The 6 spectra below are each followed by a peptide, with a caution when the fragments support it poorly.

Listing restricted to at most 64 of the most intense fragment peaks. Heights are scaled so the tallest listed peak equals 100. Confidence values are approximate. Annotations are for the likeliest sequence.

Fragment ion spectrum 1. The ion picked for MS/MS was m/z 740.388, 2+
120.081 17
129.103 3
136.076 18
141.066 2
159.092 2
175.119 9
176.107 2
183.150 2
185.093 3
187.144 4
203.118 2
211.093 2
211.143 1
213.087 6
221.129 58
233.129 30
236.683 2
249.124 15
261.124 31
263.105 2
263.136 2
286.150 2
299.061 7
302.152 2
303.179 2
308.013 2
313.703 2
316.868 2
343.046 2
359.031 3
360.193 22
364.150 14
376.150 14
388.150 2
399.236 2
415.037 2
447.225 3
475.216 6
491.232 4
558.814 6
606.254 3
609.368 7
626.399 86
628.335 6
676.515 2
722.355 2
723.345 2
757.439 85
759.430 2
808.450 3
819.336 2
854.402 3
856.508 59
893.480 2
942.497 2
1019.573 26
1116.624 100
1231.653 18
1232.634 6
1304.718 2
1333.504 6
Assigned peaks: 175.12 [y1], 303.18 [y2], 626.40 [y5], 757.44 [y6], 856.51 [y7], 1019.57 [y8], 1116.62 [y9], 558.81 [y9²⁺], 1231.65 [y10], 249.12 [b2], 364.15 [b3], 286.15 [y2-NH3], 399.24 [y3-NH3], 609.37 [y5-NH3], 606.25 [b5-H2O], 221.13 [a2], 183.15 [int(PL-CO)], 185.09 [int(DP-CO)], 211.14 [int(PL)], 213.09 [int(DP)], 233.13 [int(PY-CO)], 261.12 [int(PY)], 263.11 [int(FD)], 360.19 [int(PYV)], 376.15 [int(DPY)], 475.22 [int(DPYV)], 491.23 [int(PYVM)], 120.08 [immonium F], 136.08 [immonium Y]
Peptide: TFDPYVMPLLQR (99%)
Elemental formula: C69H106N16O18S | Neutral mass: 1478.761 Da

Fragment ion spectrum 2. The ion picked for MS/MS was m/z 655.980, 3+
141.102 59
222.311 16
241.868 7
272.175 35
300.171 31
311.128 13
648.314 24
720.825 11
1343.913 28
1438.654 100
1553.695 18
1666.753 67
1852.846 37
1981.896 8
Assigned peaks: 648.31 [y6], 1438.65 [y13], 1553.70 [y14], 1666.75 [y15], 1852.85 [y16], 300.17 [b2], 272.18 [a2]
Peptide: IWLDPNEVSEISNANSR plus a sodium ion in place of a proton (+21.982 Da), site not determined (40%); else anything else (60%)
Neutral mass: 1964.918 Da

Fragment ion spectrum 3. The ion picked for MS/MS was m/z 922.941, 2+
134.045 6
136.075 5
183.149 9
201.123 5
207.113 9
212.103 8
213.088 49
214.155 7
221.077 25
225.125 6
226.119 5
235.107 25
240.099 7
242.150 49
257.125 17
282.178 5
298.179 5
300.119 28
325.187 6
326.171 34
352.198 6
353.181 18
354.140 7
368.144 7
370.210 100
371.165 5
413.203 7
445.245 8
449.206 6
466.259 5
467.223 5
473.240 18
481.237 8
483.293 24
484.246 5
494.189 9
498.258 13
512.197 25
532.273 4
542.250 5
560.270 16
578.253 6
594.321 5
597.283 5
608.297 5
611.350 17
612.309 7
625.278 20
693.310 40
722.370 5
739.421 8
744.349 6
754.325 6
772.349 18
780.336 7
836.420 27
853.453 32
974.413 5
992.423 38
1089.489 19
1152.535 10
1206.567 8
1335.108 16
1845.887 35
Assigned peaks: 134.05 [y1], 221.08 [y2], 368.14 [y3], 693.31 [y6], 780.34 [y7], 992.42 [y9], 242.15 [b2], 370.21 [b3], 483.29 [b4], 611.35 [b5], 853.45 [b7], 974.41 [y9-H2O], 225.13 [b2-NH3], 352.20 [b3-H2O], 353.18 [b3-NH3], 594.32 [b5-NH3], 836.42 [b7-NH3], 214.16 [a2], 207.11 [int(FS-CO)], 212.10 [int(NP)], 213.09 [int(PD)], 235.11 [int(FS)], 257.13 [int(QQ)], 300.12 [int(PDS)], 326.17 [int(PDL)], 413.20 [int(SPDL)], 473.24 [int(PDLF)], 512.20 [int(PDSPD)], 560.27 [int(PDLFS)]
Peptide: LQQIQQNPDSPDLFSD (99%)
Elemental formula: C79H121N21O30 | Species: Verticillium dahliae | Neutral mass: 1843.867 Da

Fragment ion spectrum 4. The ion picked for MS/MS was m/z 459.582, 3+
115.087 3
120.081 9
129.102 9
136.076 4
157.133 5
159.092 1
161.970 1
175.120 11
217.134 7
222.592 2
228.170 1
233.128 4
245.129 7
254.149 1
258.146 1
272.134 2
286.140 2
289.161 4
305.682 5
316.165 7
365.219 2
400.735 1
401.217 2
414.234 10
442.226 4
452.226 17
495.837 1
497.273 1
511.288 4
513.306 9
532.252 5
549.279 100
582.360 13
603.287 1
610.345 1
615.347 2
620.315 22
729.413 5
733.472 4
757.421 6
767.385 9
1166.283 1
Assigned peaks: 175.12 [y1], 289.16 [y2], 452.23 [y3], 549.28 [y4], 620.32 [y5], 767.39 [y6], 228.17 [b2], 513.31 [b5], 610.35 [b6], 305.68 [b6²⁺], 757.42 [b7], 272.13 [y2-NH3], 532.25 [y4-NH3], 603.29 [y5-NH3], 582.36 [a6], 217.13 [int(PF-CO)], 245.13 [int(PF)], 286.14 [int(N(+0.98)GI)], 316.17 [int(PFA)], 414.23 [int(KN(+0.98)GI)], 120.08 [immonium F], 136.08 [immonium Y]
Peptide: VKN(+0.98)GIPFAPYNR (95%)
Elemental formula: C64H97N17O17 | Species: Verticillium dahliae | Neutral mass: 1375.724 Da

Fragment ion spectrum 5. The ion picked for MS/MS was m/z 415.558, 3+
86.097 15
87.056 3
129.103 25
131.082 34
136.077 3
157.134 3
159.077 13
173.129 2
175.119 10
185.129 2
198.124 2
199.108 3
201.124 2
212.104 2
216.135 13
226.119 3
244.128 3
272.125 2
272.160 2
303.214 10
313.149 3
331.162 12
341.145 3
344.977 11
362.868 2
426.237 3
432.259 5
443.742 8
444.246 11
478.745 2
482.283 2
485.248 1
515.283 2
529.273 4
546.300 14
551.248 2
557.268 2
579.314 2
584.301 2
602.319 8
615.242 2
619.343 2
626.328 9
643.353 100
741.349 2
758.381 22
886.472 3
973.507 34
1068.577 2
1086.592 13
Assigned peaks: 175.12 [y1], 602.32 [y5], 886.47 [y7], 443.74 [y7²⁺], 973.51 [y8], 579.31 [y10²⁺], 201.12 [b2], 272.16 [b3], 643.35 [b6], 584.30 [y5-H2O], 478.75 [y8-NH3²⁺], 626.33 [b6-NH3], 173.13 [a2], 86.10 [immonium L/I]
Peptide: SLASQRLQEGR (75%); else anything else (25%)
Neutral mass: 1243.652 Da

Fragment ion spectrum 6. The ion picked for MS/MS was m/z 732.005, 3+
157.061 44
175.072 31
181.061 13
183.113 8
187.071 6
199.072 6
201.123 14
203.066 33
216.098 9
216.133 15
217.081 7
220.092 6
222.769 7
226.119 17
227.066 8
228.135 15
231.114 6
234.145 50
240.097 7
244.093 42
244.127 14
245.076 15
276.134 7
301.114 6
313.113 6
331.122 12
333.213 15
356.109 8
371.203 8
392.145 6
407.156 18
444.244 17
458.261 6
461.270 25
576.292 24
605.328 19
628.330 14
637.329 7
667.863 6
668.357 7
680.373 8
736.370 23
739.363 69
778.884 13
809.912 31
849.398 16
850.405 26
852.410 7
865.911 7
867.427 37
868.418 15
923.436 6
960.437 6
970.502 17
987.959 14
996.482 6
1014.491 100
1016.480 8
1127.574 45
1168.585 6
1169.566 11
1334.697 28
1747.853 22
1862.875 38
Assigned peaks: 234.15 [y2], 333.21 [y3], 461.27 [y4], 576.29 [y5], 739.36 [y6], 867.43 [y7], 1014.49 [y8], 1127.57 [y9], 628.33 [y10²⁺], 736.37 [y12²⁺], 809.91 [y13²⁺], 1747.85 [y14], 1862.88 [y15], 203.07 [b2], 331.12 [b3], 216.13 [y2-H2O], 444.24 [y4-NH3], 849.40 [y7-H2O], 850.41 [y7-NH3], 996.48 [y8-H2O], 865.91 [y14-NH3²⁺], 923.44 [y15-NH3²⁺], 313.11 [b3-H2O], 175.07 [a2], 199.07 [int(TD-H2O)], 216.10 [int(DQ-CO)], 217.08 [int(TD)], 227.07 [int(DE-H2O)], 228.14 [int(QV)], 244.09 [int(DQ)], 244.13 [int(DK)], 245.08 [int(DE)], 276.13 [int(FQ)], 392.15 [int(DEF)], 407.16 [int(QYD)], 458.26 [int(TDKL)]
Peptide: SDQDEFTDKLFQYDQVSK as its M+1 isotope (99%)
Elemental formula: C96H141N23O36 | Species: Verticillium dahliae | Neutral mass: 2192.993 Da (M+1 peak)

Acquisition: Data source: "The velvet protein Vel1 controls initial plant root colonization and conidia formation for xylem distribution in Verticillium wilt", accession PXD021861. Species sampled: Verticillium dahliae JR2. The study characterises the four velvet proteins of the plant-pathogenic fungus Verticillium dahliae (Vel1, Vel2, Vel3, Vos1) in development, secondary metabolism and tomato infection. For the proteomics part, GFP-tagged velvet proteins were affinity-purified from vegetative mycelium with GFP-Trap beads and compared with free GFP and wild-type controls to find interaction partners. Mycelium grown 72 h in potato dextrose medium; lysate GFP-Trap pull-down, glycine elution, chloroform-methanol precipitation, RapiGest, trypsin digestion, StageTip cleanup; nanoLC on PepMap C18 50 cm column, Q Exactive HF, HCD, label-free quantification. Enzyme used for proteolysis: trypsin. Spectra from Q Exactive HF. The software merged each recognised isotope cluster into one peak at charge 1.